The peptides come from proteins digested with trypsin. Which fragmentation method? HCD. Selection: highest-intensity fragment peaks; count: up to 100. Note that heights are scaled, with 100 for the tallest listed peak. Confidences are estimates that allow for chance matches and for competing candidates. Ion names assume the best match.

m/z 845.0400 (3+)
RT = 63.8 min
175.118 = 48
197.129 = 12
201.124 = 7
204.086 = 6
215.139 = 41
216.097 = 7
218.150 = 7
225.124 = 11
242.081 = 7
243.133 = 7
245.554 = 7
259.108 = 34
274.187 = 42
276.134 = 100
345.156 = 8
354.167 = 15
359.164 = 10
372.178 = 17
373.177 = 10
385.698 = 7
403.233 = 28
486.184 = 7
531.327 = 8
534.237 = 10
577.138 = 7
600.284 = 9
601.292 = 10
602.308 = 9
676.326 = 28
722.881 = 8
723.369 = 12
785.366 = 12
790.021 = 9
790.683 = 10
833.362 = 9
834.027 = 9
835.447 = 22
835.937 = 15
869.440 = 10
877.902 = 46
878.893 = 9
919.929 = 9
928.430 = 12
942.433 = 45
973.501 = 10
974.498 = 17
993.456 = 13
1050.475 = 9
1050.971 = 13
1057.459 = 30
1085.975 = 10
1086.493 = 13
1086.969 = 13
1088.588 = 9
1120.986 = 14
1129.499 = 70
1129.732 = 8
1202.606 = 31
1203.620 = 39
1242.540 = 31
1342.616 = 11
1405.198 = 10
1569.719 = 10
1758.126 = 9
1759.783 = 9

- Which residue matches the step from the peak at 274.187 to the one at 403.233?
  The interval measures 129.046 and matches glutamate (E), residue mass 129.043.

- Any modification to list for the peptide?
  Yes, record deamidation on N15.

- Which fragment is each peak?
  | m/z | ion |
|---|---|
| 175.118 | y1 +R |
| 274.187 | y2 +V |
| 403.233 | y3 +E |
| 676.326 | y6 +ASD |
| 942.433 | y8 +HE |
| 1057.459 | y9 +N(+0.98) |
| 1242.540 | y11 +NA |
| 1569.719 | y14 +DLV |
| 785.366 | y14^2+ |
| 877.902 | y16^2+ +GQ |
| 928.430 | y17^2+ +T |
| 1050.475 | y19^2+ +DE |
| 1085.975 | y20^2+ +A |
| 1129.499 | y21^2+ +S |
| 276.134 | b2 +FQ |
| 1120.986 | y21-NH3^2+ |
| 259.108 | b2-NH3 |
| 345.156 | b3-H2O |
| 216.097 | internal QS |
| 1050.971 | y19^2+ 13C |

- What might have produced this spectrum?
  FQSADETGQDLVNAN(+0.98)HEASDEVR (98%)

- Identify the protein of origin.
  Spectrin alpha chain, erythrocytic 1 (SPTA1, P02549), residues 426 to 448.

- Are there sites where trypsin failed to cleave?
  Count: 0.

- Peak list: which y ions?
  y1, y2, y3, y6, y8, y9, y11, y14, y16, y17, y19, y20 and y21.